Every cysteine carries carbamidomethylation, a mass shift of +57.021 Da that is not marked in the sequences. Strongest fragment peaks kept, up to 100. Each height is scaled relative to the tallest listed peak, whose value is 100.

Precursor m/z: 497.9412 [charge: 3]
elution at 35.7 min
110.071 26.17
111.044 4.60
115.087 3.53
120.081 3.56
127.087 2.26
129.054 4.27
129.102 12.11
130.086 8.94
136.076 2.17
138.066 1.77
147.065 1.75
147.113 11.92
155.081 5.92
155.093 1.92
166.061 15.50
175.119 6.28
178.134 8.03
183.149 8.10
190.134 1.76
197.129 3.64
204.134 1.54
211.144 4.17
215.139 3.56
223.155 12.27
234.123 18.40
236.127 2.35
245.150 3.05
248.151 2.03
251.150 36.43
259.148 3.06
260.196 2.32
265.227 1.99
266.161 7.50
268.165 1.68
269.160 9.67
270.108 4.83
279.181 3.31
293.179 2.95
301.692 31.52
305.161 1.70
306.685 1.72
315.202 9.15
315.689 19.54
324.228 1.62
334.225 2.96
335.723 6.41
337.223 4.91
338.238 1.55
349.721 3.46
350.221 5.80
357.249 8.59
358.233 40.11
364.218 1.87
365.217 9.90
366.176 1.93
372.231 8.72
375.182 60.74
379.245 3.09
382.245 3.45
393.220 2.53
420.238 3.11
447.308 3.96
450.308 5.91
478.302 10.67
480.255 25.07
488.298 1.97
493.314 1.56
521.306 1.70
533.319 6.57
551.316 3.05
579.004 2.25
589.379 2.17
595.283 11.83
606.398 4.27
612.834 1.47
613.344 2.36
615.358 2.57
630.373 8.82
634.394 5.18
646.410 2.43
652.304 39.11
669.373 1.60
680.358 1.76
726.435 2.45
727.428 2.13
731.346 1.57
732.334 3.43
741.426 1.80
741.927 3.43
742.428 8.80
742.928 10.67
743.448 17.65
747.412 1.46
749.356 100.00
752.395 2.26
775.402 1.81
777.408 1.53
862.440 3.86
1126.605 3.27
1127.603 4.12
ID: HKPGPLLPGDSAFR
Est. probability: 99%
Elemental formula: C68H106N20O18 | Theoretical neutral mass: 1490.7994 Da | Error: +1.6 ppm | Share of listed intensity explained: 49% | Backbone bonds with an ion: 10 of 13 | Protein: DNA polymerase subunit gamma-2 (POLG2, Q9UHN1) | Protein positions: 133-146
Peak annotations:
  110.071 H immonium
  120.081 F immonium
  127.087 internal PG-CO
  155.081 internal PG
  175.119 y1
  183.149 internal PL-CO
  211.144 internal PL
  248.151 b2-H2O
  259.148 b5++
  266.161 b2
  268.165 internal GPL
  270.108 internal PGD
  305.161 y2-NH3
  306.685 b6-H2O++
  315.689 b6++
  324.228 internal PLL
  365.217 internal PGPL
  366.176 y7-H2O++
  372.231 b7++
  375.182 y7++
  393.220 y3
  420.238 b4
  478.302 internal PGPLL
  480.255 y4
  595.283 y5
  613.344 b6-NH3
  630.373 b6
  652.304 y6
  726.435 b7-NH3
  731.346 y7-H2O
  732.334 y7-NH3
  749.356 y7
  862.440 y8

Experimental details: Sample from Homo sapiens. Peptide fragmentation: HCD.